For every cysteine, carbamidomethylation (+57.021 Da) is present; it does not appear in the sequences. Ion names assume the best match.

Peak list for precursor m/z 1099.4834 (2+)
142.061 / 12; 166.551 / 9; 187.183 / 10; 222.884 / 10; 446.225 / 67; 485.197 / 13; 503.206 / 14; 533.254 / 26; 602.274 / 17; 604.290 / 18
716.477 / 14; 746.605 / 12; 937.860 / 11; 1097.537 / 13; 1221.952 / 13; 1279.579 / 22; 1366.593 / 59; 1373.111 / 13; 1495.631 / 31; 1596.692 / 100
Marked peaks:
1596.692,y16
446.225,y4
1366.593,y14
1495.631,b16
533.254,y5
1279.579,y13
604.290,y6
602.274,b7
503.206,b6
485.197,b6-H2O
Candidate peptides: {"AADSSAVTESSESASDVASPDSK": "90%"}
Modified residues: none
Chemical formula: C86H140N24O43
Monoisotopic mass: 2196.9506 Da
Precursor error: +0.7 ppm
Backbone bonds with an ion: 8 of 22
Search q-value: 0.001
Protein match: CSD domain-containing protein (cey-2, P91306)
Protein positions: 209-231
Neutral mass: 2196.952 Da
Residues the ladder does not order: A1-A6, T8-E9, S11-D16, P20-K23

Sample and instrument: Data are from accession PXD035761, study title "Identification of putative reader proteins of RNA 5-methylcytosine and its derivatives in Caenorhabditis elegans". organism=Caenorhabditis elegans. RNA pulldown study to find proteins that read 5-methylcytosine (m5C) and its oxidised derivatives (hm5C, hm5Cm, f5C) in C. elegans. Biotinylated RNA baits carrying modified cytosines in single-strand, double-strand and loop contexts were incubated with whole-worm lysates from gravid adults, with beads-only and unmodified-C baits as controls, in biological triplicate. Protein cleavage by trypsin. Instrument: Q Exactive. Fragment m/z values are singly charged equivalents where a charge could be assigned, and as recorded otherwise.